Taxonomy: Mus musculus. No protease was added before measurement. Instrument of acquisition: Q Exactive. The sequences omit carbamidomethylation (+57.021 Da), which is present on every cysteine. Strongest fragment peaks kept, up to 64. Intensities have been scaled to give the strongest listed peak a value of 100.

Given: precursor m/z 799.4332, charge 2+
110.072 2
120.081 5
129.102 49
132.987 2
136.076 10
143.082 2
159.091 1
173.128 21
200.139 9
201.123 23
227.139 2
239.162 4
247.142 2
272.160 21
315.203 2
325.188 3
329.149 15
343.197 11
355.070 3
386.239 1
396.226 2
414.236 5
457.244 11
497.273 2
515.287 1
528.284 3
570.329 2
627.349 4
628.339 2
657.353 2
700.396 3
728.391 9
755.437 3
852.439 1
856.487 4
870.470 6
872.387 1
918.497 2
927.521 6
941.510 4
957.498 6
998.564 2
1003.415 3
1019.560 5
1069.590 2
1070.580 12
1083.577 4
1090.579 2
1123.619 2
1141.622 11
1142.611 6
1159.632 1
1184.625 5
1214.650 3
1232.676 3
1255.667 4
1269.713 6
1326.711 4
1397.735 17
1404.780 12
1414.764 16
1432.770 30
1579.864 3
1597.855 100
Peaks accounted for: 329.149 y2, 457.244 y3, 528.284 y4, 1083.577 y9, 1184.625 y10, 1255.667 y11, 628.339 y11 2+, 1326.711 y12, 1397.735 y13, 201.123 b2, 272.160 b3, 343.197 b4, 414.236 b5, 515.287 b6, 700.396 b8, 957.498 b10, 1070.580 b11, 1141.622 b12, 1269.713 b13, 1432.770 b14, 325.188 b4-H2O, 396.226 b5-H2O, 497.273 b6-H2O, 1123.619 b12-H2O, 1414.764 b14-H2O, 173.128 a2, 315.203 a4, 386.239 a5, 1404.780 a14, 1597.855 prec, 143.082 int(AA), 200.139 int(AK), 120.081 imm F, 136.076 imm Y
Suggested sequence: SLAAATGKQELAKYF (prob. 99%)
PTMs: none | Molecular formula: C73H116N18O22 | Protein's organism: Mus musculus | Measured neutral mass: 1596.852 Da